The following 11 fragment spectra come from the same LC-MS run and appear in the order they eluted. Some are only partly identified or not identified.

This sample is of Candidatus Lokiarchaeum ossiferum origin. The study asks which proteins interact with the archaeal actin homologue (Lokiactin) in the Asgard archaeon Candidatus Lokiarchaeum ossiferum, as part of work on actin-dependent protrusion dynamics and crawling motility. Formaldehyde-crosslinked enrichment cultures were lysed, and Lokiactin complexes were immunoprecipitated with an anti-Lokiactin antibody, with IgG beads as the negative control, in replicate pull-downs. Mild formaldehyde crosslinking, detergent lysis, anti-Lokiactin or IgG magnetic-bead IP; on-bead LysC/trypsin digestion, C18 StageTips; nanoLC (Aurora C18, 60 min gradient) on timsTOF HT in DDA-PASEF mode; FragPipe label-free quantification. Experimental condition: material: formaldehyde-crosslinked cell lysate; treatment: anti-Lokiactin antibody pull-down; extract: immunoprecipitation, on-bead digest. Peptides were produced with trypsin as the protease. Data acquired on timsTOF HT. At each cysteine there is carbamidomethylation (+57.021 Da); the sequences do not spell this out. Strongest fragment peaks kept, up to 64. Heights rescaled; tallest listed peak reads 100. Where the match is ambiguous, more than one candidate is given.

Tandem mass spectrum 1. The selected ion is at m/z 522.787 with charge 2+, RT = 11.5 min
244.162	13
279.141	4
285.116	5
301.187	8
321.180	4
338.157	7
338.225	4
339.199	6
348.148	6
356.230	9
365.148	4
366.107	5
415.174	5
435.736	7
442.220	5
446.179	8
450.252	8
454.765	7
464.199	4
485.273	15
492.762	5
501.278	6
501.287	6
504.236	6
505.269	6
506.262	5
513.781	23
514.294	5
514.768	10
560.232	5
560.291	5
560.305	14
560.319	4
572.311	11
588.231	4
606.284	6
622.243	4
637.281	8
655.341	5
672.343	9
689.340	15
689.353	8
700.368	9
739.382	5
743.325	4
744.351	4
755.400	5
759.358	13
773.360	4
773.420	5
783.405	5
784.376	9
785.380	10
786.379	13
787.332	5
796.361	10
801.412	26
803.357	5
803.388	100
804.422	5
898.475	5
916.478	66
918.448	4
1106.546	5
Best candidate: KLNESQTPK
Confidence: 75%
Annotated peaks:
- y2, 244.162
- y5, 560.305
- y6, 689.353
- y7, 803.388
- y8, 916.478
- b3, 356.230
- b4, 485.273
- b5, 572.311
- b6, 700.368
- b7, 801.412
- b8, 898.475
- y7-H2O, 785.380
- b3-H2O, 338.225
- b3-NH3, 339.199
- b7-H2O, 783.405
- b7-NH3, 784.376
- a7, 773.420
- precursor-H2O(2+), 513.781

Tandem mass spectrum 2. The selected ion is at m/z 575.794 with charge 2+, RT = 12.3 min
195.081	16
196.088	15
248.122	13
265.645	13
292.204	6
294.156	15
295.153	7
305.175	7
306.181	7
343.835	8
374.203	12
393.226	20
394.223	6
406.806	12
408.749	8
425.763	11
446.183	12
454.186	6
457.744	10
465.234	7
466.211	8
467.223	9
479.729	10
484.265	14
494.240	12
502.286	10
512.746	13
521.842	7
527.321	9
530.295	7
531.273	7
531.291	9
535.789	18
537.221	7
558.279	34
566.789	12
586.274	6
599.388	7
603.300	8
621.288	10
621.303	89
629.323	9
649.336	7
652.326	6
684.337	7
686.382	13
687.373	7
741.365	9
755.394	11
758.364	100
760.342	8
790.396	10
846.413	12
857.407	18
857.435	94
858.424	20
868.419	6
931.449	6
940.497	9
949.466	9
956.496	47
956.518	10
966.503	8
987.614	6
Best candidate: GHVVHGVCTGK
Confidence: 99%
Mods: only the fixed ones; Cleavages seen: 6 of 10
Annotated peaks:
- y6, 621.303
- y7, 758.364
- y8, 857.435
- y9, 956.496
- b3, 294.156
- b4, 393.226
- b5(2+), 265.645
- b7, 686.382
- b8, 846.413
- y6-H2O, 603.300
- precursor-H2O(2+), 566.789
- int(HGVC), 454.186

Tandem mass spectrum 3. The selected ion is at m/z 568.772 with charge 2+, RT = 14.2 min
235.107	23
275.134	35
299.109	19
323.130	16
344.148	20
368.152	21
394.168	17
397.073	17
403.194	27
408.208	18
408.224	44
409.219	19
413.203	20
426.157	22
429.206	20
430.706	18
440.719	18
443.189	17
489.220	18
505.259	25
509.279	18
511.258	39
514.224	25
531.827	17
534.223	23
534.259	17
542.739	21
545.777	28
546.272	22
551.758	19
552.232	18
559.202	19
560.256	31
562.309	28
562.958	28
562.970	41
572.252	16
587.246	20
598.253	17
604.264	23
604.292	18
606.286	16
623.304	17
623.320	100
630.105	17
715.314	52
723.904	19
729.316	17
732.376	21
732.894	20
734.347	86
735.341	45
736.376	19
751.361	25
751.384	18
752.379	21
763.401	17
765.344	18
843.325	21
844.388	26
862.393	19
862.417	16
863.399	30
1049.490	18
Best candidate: ADAQQNTFNK
Confidence: 40%
Annotated peaks:
- y3, 408.224
- y4, 509.279
- y5, 623.320
- y6, 751.384
- b5, 514.224
- b7, 729.316
- y5-NH3, 606.286
- y6-NH3, 734.347
- y7-NH3, 862.417
- b4-H2O, 368.152
- precursor-NH3(2+), 560.256
- int(DAQQ), 443.189

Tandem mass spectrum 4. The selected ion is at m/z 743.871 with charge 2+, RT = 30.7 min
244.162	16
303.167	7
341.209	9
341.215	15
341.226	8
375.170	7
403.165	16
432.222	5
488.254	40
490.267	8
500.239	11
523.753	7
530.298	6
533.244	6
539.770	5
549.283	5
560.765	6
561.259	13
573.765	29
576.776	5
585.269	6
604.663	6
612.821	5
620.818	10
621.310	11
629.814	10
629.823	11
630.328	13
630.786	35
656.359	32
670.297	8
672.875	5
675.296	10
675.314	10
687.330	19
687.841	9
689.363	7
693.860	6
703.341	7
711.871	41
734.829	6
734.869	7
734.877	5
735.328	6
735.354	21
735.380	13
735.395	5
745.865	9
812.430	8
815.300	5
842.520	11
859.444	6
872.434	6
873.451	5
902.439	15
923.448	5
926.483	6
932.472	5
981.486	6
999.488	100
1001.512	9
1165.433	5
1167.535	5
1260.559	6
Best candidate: ILNM[Oxidation]PNLNEEQR
Confidence: 99%
Mods: oxidation on M4; Cleavages seen: 8 of 11
Annotated peaks:
- y3, 432.222
- y4, 561.259
- y5, 675.314
- y7, 902.439
- y8, 999.488
- y8(2+), 500.239
- y9(2+), 573.765
- y10, 1260.559
- y10(2+), 630.786
- y11(2+), 687.330
- b3, 341.215
- b4, 488.254
- b7, 812.430
- b8, 926.483
- y8-H2O, 981.486
- b10-NH3, 1167.535
- precursor-CH4SO(2+), 711.871
- precursor-H2O(2+), 734.869
- precursor-NH3(2+), 735.354
- int(LNM[Oxidation]), 375.170

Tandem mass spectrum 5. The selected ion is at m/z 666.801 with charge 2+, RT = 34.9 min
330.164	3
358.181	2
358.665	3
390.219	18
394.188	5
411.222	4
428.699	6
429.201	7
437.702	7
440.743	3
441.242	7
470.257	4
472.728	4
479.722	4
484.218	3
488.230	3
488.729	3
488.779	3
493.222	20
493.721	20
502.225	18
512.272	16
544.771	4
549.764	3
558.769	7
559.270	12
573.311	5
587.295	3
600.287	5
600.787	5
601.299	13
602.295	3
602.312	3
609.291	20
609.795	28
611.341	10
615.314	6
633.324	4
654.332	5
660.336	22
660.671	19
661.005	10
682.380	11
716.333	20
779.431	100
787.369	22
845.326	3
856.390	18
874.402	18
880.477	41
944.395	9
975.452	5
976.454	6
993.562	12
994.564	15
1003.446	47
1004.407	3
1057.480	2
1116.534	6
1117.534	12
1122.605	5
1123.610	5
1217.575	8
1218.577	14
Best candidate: DDPSQSTNVLGEA
Confidence: 70%
Annotated peaks:
- y6, 602.312
- y12, 1217.575
- b8, 845.326
- b9, 944.395
- b10, 1057.480
- y5-H2O, 470.257

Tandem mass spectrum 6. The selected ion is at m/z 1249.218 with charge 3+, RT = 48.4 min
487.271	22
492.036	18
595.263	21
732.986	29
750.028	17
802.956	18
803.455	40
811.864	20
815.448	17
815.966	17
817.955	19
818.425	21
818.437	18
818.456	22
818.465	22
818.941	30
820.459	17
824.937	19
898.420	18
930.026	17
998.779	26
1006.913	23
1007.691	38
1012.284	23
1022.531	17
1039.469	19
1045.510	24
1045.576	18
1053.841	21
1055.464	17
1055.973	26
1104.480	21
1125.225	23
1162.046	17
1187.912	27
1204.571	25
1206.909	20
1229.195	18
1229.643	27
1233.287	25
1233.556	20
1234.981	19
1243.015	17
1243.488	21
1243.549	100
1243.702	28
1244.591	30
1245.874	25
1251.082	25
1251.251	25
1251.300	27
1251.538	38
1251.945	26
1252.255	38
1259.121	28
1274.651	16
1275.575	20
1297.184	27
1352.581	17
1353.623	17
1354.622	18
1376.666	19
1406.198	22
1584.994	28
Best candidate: not identified

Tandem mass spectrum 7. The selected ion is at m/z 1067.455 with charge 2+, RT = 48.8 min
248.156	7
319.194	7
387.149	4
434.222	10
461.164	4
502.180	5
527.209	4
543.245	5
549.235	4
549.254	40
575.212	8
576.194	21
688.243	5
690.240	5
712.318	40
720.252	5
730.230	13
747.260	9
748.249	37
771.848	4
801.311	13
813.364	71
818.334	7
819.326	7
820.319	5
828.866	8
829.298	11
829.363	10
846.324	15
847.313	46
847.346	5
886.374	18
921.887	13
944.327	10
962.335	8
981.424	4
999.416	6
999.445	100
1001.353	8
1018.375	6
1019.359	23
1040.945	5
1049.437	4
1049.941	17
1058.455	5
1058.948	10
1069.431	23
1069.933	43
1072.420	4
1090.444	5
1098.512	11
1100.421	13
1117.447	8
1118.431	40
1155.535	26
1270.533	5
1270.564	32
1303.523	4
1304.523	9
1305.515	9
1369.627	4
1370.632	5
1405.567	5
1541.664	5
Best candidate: QYAN[Deamidated]DN[Deamidated]GVDGVWTYDDATK
Confidence: 98%
Mods: deamidation on N4 and deamidation on N6; Cleavages seen: 14 of 18
Annotated peaks:
- y3, 319.194
- y4, 434.222
- y5, 549.254
- y6, 712.318
- y7, 813.364
- y8, 999.445
- y9, 1098.512
- y10, 1155.535
- y11, 1270.564
- y12, 1369.627
- y14, 1541.664
- y15(2+), 828.866
- y16(2+), 886.374
- y17(2+), 921.887
- y8-H2O, 981.424
- b4-NH3, 461.164
- b5-H2O, 575.212
- b5-NH3, 576.194
- b6-H2O, 690.240
- b7-H2O, 747.260
- b7-NH3, 748.249
- b8-H2O, 846.324
- b8-NH3, 847.313
- b9-NH3, 962.335
- b10-H2O, 1018.375
- b10-NH3, 1019.359
- b11-H2O, 1117.447
- b11-NH3, 1118.431
- b12-H2O, 1303.523
- b12-NH3, 1304.523
- b13-NH3, 1405.567
- precursor-H2O(2+), 1058.455
- precursor-NH3(2+), 1058.948
- int(DN[Deamidated]GV), 387.149
- y15(2+) isotope, 829.363
- b12-NH3 isotope, 1305.515
- y12 isotope, 1370.632

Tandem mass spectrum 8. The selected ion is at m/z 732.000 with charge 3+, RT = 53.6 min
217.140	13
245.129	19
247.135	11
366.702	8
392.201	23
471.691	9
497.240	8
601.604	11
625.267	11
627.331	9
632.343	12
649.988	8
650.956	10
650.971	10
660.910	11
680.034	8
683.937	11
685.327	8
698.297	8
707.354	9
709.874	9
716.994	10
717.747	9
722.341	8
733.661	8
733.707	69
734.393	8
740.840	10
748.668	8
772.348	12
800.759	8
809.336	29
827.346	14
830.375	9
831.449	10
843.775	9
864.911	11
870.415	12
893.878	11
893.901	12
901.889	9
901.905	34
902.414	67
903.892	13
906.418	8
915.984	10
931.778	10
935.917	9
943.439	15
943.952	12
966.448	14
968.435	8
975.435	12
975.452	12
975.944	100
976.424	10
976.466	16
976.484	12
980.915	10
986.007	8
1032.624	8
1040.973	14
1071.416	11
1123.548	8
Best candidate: LMFPVEHGVIEDW[Oxidation]MAM[Oxidation]EK
Confidence: 20%
Also possible: LMFPVEHGVIEDW[Oxidation]M[Oxidation]AMEK, 15%
Annotated peaks (first sequence):
- y5, 625.267
- y6, 827.346
- y7(2+), 471.691
- y8, 1071.416
- y15(2+), 901.905
- y15(3+), 601.604
- y16(2+), 975.435
- y17(2+), 1040.973
- b2, 245.129
- b3, 392.201
- y6-H2O, 809.336
- y16-CH4SO(2+), 943.439
- y16-H2O(2+), 966.448
- a2, 217.140
- y15(2+) isotope, 902.414

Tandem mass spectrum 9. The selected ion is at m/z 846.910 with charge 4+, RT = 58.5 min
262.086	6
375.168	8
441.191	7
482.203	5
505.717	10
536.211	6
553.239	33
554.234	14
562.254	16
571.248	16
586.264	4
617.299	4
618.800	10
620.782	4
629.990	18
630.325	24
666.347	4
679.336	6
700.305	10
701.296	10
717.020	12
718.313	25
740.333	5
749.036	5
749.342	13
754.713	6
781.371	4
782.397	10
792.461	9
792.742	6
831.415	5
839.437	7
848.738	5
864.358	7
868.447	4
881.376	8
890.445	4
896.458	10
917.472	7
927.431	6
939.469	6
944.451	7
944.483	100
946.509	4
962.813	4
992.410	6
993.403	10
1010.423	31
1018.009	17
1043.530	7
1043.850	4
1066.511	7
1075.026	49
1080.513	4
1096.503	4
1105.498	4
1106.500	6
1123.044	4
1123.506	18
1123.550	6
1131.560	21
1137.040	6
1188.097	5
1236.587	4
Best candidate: EQQNAFYEILNM[Oxidation]PNLNEEQRN[Deamidated]GFIQSLK
Confidence: 65%
Also possible: EQQNAFYEILNM[Oxidation]PNLN[Deamidated]EEQRNGFIQSLK, 10%; EQQNAFYEILNM[Oxidation]PNLNEEQ[Deamidated]RNGFIQSLK, 5%
Annotated peaks (first sequence):
- y7, 792.461
- y13(2+), 782.397
- y16(2+), 944.483
- y16(3+), 629.990
- y17(2+), 1018.009
- y18(2+), 1075.026
- y18(3+), 717.020
- y19(2+), 1131.560
- y19(3+), 754.713
- y20(2+), 1188.097
- b5, 571.248
- b6, 718.313
- b7, 881.376
- b8, 1010.423
- b9, 1123.506
- b10, 1236.587
- y8-NH3, 890.445
- y18-NH3(2+), 1066.511
- y19-NH3(2+), 1123.044
- b4-H2O, 482.203
- b5-H2O, 553.239
- b6-H2O, 700.305
- b6-NH3, 701.296
- b7-NH3, 864.358
- b8-H2O, 992.410
- b8-NH3, 993.403
- b9-H2O, 1105.498
- b9-NH3, 1106.500
- int(NM[Oxidation]), 262.086
- int(LNM[Oxidation]), 375.168
- y16(3+) isotope, 630.325
- y19-NH3(2+) isotope, 1123.550

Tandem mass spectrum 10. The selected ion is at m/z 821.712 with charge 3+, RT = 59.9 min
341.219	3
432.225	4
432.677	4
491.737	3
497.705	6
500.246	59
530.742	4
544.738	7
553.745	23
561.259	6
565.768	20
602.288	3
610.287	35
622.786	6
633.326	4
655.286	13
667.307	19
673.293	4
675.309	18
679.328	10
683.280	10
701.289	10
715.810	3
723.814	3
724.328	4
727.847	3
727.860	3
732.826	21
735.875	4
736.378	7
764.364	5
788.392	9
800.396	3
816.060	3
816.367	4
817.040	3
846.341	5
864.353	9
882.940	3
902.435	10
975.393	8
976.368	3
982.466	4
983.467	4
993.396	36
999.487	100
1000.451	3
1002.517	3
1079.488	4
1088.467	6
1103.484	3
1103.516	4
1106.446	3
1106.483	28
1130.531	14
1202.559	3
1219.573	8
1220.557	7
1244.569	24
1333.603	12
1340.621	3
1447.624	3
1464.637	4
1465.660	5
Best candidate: EQQN[Ammonia-loss]AFYEILNMPNLNEEQR
Confidence: 40%
Also possible: EQQ[Ammonia-loss]NAFYEILNMPNLNEEQR, 25%; EQ[Ammonia-loss]QNAFYEILNMPNLNEEQR, 5%
Annotated peaks (first sequence):
- y3, 432.225
- y4, 561.259
- y5, 675.309
- y6, 788.392
- y7, 902.435
- y8, 999.487
- y8(2+), 500.246
- y9, 1130.531
- y9(2+), 565.768
- y10, 1244.569
- y10(2+), 622.786
- y11(2+), 679.328
- y12(2+), 735.875
- y13(2+), 800.396
- y18(2+), 1103.516
- b6, 701.289
- b7, 864.353
- b8, 993.396
- b9, 1106.483
- b10, 1219.573
- b11, 1333.603
- b12, 1464.637
- y8-NH3, 982.466
- y8-NH3(2+), 491.737
- y11-NH3, 1340.621
- b6-H2O, 683.280
- b7-H2O, 846.341
- b8-H2O, 975.393
- b8-NH3, 976.368
- b9-H2O, 1088.467
- b12-NH3, 1447.624
- a6, 673.293
- int(ILN), 341.219
- y12(2+) isotope, 736.378
- y8-NH3 isotope, 983.467

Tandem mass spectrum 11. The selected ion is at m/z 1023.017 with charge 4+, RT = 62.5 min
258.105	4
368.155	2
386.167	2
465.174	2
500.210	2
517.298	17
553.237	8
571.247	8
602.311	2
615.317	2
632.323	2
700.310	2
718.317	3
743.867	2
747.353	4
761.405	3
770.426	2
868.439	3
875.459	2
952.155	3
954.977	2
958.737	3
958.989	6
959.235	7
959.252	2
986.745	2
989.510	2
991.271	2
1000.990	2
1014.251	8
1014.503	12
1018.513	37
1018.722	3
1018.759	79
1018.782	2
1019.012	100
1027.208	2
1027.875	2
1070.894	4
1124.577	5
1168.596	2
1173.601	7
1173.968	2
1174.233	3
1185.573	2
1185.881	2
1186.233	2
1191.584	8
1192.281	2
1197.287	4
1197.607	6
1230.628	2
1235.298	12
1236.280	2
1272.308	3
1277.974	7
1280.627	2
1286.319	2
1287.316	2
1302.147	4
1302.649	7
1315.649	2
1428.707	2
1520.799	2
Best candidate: EQQNAFYEILHLPNLTEEQRN[Deamidated]GFIQSLKDDPSVSK
Confidence: 60%
Also possible: EQQNAFYEILHLPNLTEEQRNGFIQSLKDDPSVSK isolated at M+1, 10%; EQQNAFYEILHLPN[Deamidated]LTEEQRNGFIQSLKDDPSVSK, 10%; EQQNAFYEILHLPNLTEEQ[Deamidated]RNGFIQSLKDDPSVSK, 5%
Annotated peaks (first sequence):
- y5, 517.298
- y6, 632.323
- y7, 747.353
- y8, 875.459
- y11(2+), 602.311
- y14, 1520.799
- y23(2+), 1302.147
- y23(3+), 868.439
- y26(3+), 989.510
- y27(3+), 1027.208
- y29(3+), 1124.577
- y30(3+), 1173.601
- y31(3+), 1197.287
- y32(3+), 1235.298
- y33(3+), 1277.974
- y33(4+), 958.737
- b2, 258.105
- b3, 386.167
- b4, 500.210
- b5, 571.247
- b6, 718.317
- b12(2+), 743.867
- b30(3+), 1191.584
- b3-H2O, 368.155
- b5-H2O, 553.237
- b6-H2O, 700.310
- precursor-H2O(4+), 1018.513
- precursor-NH3(4+), 1018.759
- y33(4+) isotope, 958.989
- y33(4+) 2nd isotope, 959.235
- precursor-NH3(4+) isotope, 1019.012
- y23(2+) isotope, 1302.649